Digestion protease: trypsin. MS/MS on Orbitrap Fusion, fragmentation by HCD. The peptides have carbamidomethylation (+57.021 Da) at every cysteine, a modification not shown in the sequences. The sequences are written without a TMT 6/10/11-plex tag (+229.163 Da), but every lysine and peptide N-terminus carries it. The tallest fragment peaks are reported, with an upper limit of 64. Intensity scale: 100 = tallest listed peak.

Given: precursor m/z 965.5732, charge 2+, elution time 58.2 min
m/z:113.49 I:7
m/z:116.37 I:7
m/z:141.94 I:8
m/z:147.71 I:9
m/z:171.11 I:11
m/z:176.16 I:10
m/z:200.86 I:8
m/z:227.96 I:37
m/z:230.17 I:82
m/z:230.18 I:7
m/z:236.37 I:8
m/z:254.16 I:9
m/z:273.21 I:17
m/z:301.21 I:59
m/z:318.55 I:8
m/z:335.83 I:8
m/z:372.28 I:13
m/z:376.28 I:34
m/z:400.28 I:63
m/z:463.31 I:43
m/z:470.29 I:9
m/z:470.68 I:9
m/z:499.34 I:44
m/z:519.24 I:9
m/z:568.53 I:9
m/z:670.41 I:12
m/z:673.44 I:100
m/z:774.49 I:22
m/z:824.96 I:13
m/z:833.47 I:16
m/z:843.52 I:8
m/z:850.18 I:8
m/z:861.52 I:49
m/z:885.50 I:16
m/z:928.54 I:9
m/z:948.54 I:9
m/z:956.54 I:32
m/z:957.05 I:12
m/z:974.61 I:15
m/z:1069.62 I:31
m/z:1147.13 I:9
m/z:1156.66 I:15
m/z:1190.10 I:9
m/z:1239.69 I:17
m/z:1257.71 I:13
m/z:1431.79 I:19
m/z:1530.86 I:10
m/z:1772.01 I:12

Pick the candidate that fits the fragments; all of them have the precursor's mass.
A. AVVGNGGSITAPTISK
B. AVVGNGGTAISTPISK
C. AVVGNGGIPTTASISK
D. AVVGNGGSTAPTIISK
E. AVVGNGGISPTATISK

AVVGNGGTAISTPISK, choice B. In terms of matched b and y ions, the counts are 10 for A, 17 for B, 8 for C, 8 for D and 8 for E.

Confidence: 99%
Explained peaks:
- 230.17: tag ion
- 273.21: a1
- 301.21: b1
- 372.28: a2
- 376.28: y1
- 400.28: b2
- 463.31: y2
- 499.34: b3
- 670.41: b5
- 673.44: y4
- 774.49: y5
- 843.52: y6-H2O
- 861.52: y6
- 885.50: b8
- 928.54: a9
- 956.54: b9
- 957.05: precursor-NH3^2+
- 974.61: y7
- 1069.62: b10
- 1156.66: b11
- 1239.69: b12-H2O
- 1257.71: b12
- 1431.79: y13
- 1530.86: y14